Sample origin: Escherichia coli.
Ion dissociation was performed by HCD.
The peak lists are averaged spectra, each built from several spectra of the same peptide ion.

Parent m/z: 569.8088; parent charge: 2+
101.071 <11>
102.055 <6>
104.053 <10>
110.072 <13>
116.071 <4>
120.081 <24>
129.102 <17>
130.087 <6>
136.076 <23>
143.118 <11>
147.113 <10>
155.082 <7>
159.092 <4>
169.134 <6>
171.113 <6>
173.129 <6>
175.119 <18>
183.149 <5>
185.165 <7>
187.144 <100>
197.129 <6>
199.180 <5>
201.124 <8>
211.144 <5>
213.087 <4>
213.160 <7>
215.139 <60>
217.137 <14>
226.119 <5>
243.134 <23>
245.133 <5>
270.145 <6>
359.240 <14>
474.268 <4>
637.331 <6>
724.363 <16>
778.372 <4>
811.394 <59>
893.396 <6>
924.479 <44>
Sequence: TLISSYDAIR
How sure: confident
PTMs: none
Calculated mass: 1137.6030 Da
Matched intensity: 61%
Bonds covered: 7 of 9
Organism: Escherichia coli
Explained peaks: 136.076 [Y immonium], 173.129 [internal IS-28], 175.119 [y1], 187.144 [a2], 197.129 [b2-18], 201.124 [internal IS], 215.139 [b2], 359.240 [y3], 474.268 [y4], 637.331 [y5], 724.363 [y6], 811.394 [y7], 924.479 [y8]